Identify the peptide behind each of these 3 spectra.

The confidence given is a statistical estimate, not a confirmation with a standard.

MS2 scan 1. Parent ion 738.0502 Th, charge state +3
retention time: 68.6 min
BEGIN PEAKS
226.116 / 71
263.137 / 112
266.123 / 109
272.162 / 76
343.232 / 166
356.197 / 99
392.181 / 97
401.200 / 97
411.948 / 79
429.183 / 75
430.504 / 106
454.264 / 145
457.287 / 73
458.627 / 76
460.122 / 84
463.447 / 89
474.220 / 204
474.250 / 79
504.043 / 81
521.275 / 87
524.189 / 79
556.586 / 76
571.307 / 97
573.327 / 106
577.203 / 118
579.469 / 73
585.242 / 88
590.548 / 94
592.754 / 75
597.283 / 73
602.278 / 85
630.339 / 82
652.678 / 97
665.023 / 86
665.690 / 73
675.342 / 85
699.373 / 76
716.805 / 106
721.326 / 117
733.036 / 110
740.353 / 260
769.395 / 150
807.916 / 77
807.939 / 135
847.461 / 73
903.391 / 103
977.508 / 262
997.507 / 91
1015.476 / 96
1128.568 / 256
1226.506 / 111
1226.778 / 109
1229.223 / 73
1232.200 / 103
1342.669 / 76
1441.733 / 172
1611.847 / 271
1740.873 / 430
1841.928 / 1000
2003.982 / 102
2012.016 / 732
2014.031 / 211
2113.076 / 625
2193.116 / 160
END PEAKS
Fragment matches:
y4+ 474.220
y5+ 602.278
y8+ 1015.476
y9+ 1128.568
y11+ 1342.669
y12+ 1441.733
y14+ 1611.847
y15+ 1740.873
y16+ 1841.928
y18+ 2012.016
y19+ 2113.076
y5-NH3+ 585.242
y6-H2O+ 721.326
y13-NH3++ 769.395
y18-H2O++ 997.507
b5-H2O+ 454.264
internal QP 226.116
internal HQ 266.123
internal TGL 272.162
internal GLTE 401.200
Rank 1: VTGLTEGLVDVILYHQPDDK, probability 99%
Molecular formula: C99H158N24O33
Monoisotopic mass: 2211.1423 Da
Mass error: -6.1 ppm
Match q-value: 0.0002
Observed mass: 2211.129 Da

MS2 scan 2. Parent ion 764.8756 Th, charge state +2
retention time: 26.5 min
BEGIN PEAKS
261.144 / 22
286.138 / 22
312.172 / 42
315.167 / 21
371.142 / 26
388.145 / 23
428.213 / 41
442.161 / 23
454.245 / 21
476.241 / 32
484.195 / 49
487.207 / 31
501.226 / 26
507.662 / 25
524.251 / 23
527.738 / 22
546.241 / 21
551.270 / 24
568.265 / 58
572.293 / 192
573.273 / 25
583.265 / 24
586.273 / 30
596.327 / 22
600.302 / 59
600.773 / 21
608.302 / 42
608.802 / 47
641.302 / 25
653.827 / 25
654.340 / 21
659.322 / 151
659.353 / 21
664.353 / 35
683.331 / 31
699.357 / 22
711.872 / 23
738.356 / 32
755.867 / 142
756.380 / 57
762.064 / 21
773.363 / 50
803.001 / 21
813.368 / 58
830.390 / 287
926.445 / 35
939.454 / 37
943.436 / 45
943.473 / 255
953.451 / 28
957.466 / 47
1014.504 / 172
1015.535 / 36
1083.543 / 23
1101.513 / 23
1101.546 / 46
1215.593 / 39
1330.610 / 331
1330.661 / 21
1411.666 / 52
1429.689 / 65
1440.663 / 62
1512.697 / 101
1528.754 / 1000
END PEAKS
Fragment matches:
y2+ 312.172
y4+ 572.293
y5+ 659.322
y6+ 773.363
y7+ 830.390
y8+ 943.473
y9+ 1014.504
y10+ 1101.546
y10++ 551.270
y11+ 1215.593
y11++ 608.302
y12+ 1330.610
y13+ 1429.689
b4+ 428.213
b6+ 586.273
b7+ 699.357
b8+ 756.380
b10+ 957.466
y7-NH3+ 813.368
y8-NH3+ 926.445
y10-H2O+ 1083.543
y13-H2O+ 1411.666
b6-H2O+ 568.265
b10-H2O+ 939.454
parent-H2O++ 755.867
parent+ 1528.754
internal DNSA 388.145
y11++ isotope 608.802
Rank 1: VVDNSALGNSPYHR, probability 99%
Molecular formula: C65H101N21O22
Monoisotopic mass: 1527.7430 Da
Mass error: -4.2 ppm
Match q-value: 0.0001
Observed mass: 1527.737 Da

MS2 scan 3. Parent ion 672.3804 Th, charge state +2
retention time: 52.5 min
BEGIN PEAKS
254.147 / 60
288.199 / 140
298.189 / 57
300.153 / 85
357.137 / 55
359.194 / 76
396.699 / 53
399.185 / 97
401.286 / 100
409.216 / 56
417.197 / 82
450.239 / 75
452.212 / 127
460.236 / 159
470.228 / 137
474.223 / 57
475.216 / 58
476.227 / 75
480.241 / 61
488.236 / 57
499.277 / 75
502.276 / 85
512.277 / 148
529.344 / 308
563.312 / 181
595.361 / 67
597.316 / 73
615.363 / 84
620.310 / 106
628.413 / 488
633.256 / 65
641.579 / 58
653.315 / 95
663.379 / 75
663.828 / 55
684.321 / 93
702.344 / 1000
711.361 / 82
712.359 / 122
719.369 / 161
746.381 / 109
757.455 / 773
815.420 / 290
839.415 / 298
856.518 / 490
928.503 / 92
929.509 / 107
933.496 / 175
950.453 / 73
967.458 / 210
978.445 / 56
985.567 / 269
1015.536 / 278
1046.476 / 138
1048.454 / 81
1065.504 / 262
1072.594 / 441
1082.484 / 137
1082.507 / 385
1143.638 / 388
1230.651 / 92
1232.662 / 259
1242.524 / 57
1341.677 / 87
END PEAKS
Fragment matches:
y2+ 288.199
y3+ 401.286
y4+ 529.344
y5+ 628.413
y6+ 757.455
y7+ 856.518
y8+ 985.567
y9+ 1072.594
y10+ 1143.638
y11+ 1230.651
b4+ 359.194
b5+ 488.236
b8+ 815.420
y10-H2O++ 563.312
b3-H2O+ 254.147
b5-H2O+ 470.228
a5+ 460.236
parent-H2O++ 663.379
Rank 1: LSASEVEVQLIR, probability 99%
Molecular formula: C58H102N16O20
Monoisotopic mass: 1342.7456 Da
Mass error: +0.5 ppm
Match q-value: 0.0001
Observed mass: 1342.746 Da

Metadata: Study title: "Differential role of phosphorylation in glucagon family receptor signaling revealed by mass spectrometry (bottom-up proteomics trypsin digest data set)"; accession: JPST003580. Taxonomy: Homo sapiens. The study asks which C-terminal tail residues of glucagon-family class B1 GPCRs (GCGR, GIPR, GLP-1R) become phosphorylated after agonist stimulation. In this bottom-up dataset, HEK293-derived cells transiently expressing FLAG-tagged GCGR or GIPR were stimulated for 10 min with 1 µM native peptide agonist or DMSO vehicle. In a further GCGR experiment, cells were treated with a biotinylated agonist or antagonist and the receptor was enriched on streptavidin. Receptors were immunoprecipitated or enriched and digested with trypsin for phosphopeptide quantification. Proteins were proteolysed with trypsin.